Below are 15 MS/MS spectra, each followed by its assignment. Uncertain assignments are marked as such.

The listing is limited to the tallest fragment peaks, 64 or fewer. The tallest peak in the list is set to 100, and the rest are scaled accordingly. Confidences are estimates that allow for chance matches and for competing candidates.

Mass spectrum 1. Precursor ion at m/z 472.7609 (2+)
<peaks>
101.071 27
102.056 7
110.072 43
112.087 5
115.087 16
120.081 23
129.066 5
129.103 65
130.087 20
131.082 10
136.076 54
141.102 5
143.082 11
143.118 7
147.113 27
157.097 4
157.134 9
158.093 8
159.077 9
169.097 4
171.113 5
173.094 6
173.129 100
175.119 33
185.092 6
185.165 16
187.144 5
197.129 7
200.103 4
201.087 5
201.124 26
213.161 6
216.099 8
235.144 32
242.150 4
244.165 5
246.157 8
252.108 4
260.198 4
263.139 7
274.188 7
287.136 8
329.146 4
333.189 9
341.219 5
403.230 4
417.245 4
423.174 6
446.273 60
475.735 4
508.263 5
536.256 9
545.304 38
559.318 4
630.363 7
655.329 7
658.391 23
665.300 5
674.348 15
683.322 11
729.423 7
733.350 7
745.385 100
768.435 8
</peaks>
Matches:
  SAQLAAEVR [85%]
Peaks accounted for: 101.071 is Q immonium; 102.056 is E immonium; 112.087 is R-NH3 immonium; 131.082 is a2; 158.093 is y1-NH3; 159.077 is b2; 175.119 is y1; 274.188 is y2; 287.136 is b3; 403.230 is y3; 545.304 is y5; 658.391 is y6; 768.435 is y7-H2O

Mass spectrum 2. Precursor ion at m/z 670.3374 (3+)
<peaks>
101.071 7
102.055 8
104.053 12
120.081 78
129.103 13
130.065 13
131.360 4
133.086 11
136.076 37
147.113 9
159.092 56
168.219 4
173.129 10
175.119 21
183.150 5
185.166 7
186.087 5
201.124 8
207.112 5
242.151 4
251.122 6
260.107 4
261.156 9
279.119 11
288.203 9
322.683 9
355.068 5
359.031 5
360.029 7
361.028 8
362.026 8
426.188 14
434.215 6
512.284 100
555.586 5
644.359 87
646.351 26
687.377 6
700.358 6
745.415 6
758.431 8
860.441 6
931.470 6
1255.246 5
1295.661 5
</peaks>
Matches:
  AGMTLLQSFEADVNSALNK [90%]
Peaks accounted for: 101.071 is a2; 102.055 is E immonium; 104.053 is M immonium; 120.081 is F immonium; 129.103 is y1-H2O; 147.113 is y1; 260.107 is b3; 261.156 is y2; 646.351 is y6; 745.415 is y7; 860.441 is y8; 931.470 is y9

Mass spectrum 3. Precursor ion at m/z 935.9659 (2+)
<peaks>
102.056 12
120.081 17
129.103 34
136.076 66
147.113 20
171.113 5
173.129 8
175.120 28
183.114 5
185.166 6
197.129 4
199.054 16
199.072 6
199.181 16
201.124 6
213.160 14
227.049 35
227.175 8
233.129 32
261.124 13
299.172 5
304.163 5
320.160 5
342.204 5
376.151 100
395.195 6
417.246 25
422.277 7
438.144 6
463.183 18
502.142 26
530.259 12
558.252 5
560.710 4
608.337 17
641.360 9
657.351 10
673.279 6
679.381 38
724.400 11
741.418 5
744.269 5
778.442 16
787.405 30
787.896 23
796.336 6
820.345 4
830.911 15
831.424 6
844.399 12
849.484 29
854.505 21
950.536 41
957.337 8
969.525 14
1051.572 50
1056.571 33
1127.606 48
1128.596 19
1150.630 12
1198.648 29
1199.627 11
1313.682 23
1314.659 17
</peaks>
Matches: unknown

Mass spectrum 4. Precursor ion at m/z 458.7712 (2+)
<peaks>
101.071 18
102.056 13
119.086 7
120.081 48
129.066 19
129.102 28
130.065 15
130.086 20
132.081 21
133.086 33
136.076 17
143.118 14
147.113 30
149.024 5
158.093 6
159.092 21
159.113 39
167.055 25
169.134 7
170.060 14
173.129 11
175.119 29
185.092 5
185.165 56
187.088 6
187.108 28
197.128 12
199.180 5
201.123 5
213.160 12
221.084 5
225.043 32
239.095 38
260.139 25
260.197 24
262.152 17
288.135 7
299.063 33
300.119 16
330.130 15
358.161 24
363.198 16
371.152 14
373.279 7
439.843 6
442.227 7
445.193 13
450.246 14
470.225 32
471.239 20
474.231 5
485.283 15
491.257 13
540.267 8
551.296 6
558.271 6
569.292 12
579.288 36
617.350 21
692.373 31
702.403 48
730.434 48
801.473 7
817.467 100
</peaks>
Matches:
  VSLEDLIK [90%]
Peaks accounted for: 102.056 is E immonium; 129.102 is y1-H2O; 130.086 is y1-NH3; 147.113 is y1; 159.113 is a2; 187.108 is b2; 260.197 is y2; 358.161 is int(LED); 373.279 is y3; 445.193 is int(SLED); 617.350 is y5; 730.434 is y6; 817.467 is y7

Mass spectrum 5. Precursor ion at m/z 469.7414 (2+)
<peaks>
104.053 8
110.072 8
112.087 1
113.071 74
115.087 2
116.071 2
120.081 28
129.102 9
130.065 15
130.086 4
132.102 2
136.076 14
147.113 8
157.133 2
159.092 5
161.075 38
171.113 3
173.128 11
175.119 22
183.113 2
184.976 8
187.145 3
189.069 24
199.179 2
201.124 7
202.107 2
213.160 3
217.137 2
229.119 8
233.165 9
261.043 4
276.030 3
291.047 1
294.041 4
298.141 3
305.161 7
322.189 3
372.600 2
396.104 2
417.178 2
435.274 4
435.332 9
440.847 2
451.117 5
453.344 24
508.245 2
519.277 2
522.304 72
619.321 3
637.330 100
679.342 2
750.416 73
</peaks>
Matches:
  GMIDSLFR [98%]
Peaks accounted for: 104.053 is M immonium; 112.087 is R-NH3 immonium; 120.081 is F immonium; 161.075 is a2; 173.128 is int(SL-CO); 175.119 is y1; 183.113 is int(SL-H2O); 189.069 is b2; 201.124 is int(SL); 229.119 is int(ID); 305.161 is y2-NH3; 322.189 is y2; 417.178 is b4; 435.274 is y3; 522.304 is y4; 619.321 is y5-H2O; 637.330 is y5; 750.416 is y6

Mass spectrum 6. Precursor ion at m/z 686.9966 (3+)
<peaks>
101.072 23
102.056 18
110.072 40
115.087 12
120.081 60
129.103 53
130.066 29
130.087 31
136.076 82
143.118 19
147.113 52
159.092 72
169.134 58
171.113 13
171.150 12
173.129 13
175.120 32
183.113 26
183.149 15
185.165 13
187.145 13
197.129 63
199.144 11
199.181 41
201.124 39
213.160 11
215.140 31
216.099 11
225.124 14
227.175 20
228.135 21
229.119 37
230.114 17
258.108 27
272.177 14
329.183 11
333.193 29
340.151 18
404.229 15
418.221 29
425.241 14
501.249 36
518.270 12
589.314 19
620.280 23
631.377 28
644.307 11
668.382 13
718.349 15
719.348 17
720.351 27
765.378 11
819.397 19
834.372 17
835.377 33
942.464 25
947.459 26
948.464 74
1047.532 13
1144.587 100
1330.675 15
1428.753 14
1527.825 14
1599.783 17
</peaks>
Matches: no confident match

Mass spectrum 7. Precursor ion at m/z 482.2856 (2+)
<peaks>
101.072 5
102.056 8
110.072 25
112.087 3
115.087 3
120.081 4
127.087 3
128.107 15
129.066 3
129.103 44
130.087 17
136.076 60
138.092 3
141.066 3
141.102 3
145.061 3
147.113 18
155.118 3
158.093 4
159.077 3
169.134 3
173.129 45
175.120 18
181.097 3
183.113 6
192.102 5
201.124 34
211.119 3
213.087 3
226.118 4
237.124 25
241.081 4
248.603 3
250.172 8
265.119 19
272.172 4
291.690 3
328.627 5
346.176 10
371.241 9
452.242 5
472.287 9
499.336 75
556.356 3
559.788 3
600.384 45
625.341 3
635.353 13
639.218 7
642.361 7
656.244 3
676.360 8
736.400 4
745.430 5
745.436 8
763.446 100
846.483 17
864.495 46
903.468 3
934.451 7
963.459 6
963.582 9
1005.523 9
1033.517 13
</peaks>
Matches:
  VTYTPVRK [90%]
Peaks accounted for: 112.087 is R-NH3 immonium; 129.103 is y1-H2O; 130.087 is y1-NH3; 136.076 is Y immonium; 147.113 is y1; 173.129 is a2; 183.113 is b2-H2O; 201.124 is b2; 237.124 is int(TY-CO); 250.172 is y4²⁺; 265.119 is int(TY); 291.690 is y5-H2O²⁺; 346.176 is b3-H2O; 499.336 is y4; 600.384 is y5; 745.436 is y6-H2O; 763.446 is y6; 846.483 is y7-H2O; 864.495 is y7

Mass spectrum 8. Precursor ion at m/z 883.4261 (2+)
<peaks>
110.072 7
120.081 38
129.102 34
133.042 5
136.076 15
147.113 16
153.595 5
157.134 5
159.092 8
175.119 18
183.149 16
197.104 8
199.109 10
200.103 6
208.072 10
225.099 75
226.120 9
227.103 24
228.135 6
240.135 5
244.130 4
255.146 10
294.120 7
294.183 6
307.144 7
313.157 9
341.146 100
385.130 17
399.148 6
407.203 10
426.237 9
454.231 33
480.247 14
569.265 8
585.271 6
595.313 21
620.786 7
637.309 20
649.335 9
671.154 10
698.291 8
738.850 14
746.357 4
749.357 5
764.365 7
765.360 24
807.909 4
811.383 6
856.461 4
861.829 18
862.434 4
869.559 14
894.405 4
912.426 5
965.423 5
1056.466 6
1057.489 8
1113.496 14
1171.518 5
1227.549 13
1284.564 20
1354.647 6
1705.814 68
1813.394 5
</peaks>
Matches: not identified

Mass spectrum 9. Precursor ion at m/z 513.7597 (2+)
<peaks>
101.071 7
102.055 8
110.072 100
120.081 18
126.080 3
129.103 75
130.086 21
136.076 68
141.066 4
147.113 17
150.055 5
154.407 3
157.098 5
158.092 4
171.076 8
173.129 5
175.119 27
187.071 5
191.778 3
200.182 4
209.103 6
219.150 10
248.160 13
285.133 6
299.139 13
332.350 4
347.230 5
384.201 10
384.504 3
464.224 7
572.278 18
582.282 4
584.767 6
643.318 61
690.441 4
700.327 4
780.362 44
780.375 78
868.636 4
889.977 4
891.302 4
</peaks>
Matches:
  VFHAGNPER [85%]
Peaks accounted for: 102.055 is E immonium; 110.072 is H immonium; 120.081 is F immonium; 158.092 is y1-NH3; 175.119 is y1; 209.103 is int(HA); 219.150 is a2; 285.133 is int(FH); 384.201 is b3; 464.224 is y8²⁺; 572.278 is y5; 643.318 is y6; 780.375 is y7

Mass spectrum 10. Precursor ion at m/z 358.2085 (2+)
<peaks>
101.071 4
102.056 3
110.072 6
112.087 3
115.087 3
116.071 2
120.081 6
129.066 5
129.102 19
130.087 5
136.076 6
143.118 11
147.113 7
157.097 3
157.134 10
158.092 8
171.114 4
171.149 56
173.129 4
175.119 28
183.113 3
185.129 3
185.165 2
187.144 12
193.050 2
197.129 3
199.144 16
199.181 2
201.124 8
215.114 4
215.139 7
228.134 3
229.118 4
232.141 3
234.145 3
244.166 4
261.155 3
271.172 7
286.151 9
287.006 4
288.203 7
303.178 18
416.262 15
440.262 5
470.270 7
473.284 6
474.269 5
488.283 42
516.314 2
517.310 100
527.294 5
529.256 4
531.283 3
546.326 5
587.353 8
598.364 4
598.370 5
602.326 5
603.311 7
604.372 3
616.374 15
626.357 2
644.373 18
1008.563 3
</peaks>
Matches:
  AGVEALR [80%]
Peaks accounted for: 101.071 is a2; 102.056 is E immonium; 112.087 is R-NH3 immonium; 129.066 is b2; 158.092 is y1-NH3; 175.119 is y1; 228.134 is b3; 288.203 is y2; 470.270 is y4-H2O; 488.283 is y4; 587.353 is y5; 626.357 is y6-H2O; 644.373 is y6

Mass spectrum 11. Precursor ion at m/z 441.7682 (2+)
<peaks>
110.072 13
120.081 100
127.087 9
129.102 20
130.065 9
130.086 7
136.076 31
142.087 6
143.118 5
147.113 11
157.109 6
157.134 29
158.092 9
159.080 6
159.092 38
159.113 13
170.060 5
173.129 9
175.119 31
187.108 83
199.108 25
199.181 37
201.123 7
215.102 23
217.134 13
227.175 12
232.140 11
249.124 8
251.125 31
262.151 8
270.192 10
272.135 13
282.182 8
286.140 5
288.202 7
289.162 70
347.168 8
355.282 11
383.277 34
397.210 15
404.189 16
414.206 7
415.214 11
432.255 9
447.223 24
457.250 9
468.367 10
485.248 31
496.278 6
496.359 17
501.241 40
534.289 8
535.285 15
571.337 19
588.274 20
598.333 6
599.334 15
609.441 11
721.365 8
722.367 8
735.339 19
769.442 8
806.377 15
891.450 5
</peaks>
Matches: not identified

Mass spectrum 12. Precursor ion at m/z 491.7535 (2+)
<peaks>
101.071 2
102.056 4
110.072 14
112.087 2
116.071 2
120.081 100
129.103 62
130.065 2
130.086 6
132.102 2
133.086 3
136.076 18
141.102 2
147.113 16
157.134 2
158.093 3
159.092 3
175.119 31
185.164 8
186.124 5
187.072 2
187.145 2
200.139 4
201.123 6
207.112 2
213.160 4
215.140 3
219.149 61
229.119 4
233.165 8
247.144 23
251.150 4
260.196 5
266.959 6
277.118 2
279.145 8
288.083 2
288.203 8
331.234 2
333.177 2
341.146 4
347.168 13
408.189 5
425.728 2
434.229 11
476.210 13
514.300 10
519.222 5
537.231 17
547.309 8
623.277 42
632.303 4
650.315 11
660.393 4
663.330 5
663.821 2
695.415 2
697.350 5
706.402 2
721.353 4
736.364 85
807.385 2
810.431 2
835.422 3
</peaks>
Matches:
  FVLFEGDR [95%]
Peaks accounted for: 102.056 is E immonium; 112.087 is R-NH3 immonium; 120.081 is F immonium; 158.093 is y1-NH3; 175.119 is y1; 185.164 is int(VL-CO); 187.072 is int(EG); 213.160 is int(VL); 219.149 is a2; 247.144 is b2; 277.118 is int(FE); 347.168 is y3; 476.210 is y4; 623.277 is y5; 736.364 is y6

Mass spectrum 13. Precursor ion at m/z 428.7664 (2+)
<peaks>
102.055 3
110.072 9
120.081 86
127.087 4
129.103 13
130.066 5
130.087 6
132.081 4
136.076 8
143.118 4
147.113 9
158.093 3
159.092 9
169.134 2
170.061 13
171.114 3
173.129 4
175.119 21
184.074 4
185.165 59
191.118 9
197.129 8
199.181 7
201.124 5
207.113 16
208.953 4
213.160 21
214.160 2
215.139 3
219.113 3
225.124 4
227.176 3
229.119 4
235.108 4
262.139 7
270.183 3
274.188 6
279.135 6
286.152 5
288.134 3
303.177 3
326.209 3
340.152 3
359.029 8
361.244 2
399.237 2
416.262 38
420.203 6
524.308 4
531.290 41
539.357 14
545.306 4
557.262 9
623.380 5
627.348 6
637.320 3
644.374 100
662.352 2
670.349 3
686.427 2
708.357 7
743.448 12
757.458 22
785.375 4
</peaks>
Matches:
  VLIDLQR [65%]
  VLLDLQR [35%]
Peaks accounted for (top candidate): 158.093 is y1-NH3; 175.119 is y1; 185.165 is a2; 199.181 is int(LI-CO); 201.124 is int(ID-CO); 213.160 is b2; 227.176 is int(LI); 229.119 is int(ID); 286.152 is y2-NH3; 303.177 is y2; 399.237 is y3-NH3; 416.262 is y3; 531.290 is y4; 627.348 is y5-NH3; 644.374 is y5; 757.458 is y6

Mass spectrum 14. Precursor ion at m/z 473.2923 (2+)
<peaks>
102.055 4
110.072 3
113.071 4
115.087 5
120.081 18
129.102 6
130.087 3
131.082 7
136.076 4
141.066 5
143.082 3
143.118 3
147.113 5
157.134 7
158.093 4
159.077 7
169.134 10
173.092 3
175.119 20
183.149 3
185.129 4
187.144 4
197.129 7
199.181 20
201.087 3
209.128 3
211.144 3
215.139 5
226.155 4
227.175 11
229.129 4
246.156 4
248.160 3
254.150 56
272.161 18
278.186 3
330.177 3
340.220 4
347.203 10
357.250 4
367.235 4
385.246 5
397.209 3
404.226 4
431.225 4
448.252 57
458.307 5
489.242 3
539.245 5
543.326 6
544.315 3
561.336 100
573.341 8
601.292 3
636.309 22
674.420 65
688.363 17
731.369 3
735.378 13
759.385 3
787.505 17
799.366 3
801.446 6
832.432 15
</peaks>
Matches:
  GTLLLTTAR [98%]
Peaks accounted for: 131.082 is a2; 141.066 is b2-H2O; 158.093 is y1-NH3; 159.077 is b2; 173.092 is int(TA); 175.119 is y1; 187.144 is int(TL-CO); 197.129 is int(TL-H2O); 199.181 is int(LL-CO); 215.139 is int(TL); 227.175 is int(LL); 229.129 is y2-NH3; 246.156 is y2; 254.150 is b3-H2O; 272.161 is b3; 330.177 is y3-NH3; 347.203 is y3; 357.250 is a4; 367.235 is b4-H2O; 385.246 is b4; 431.225 is y4-NH3; 448.252 is y4; 543.326 is y5-H2O; 544.315 is y5-NH3; 561.336 is y5; 674.420 is y6; 787.505 is y7

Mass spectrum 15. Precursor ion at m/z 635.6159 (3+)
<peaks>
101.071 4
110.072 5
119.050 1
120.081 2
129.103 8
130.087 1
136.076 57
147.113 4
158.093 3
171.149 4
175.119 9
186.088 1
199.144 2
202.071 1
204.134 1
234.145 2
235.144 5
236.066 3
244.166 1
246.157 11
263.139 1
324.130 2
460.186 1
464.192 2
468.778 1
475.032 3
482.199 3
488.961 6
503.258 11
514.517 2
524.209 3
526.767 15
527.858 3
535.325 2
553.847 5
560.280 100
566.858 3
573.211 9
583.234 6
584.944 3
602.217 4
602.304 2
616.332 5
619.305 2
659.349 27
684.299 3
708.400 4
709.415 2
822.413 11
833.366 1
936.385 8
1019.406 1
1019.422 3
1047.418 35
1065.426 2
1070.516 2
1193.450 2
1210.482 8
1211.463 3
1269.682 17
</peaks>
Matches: unassigned

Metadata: Taxon: Trypanosoma brucei. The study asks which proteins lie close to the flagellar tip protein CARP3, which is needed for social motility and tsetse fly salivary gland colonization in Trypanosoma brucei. Protein cleavage by trypsin. Run on Q Exactive. Charge deconvolution was applied to those fragments whose charge was readable.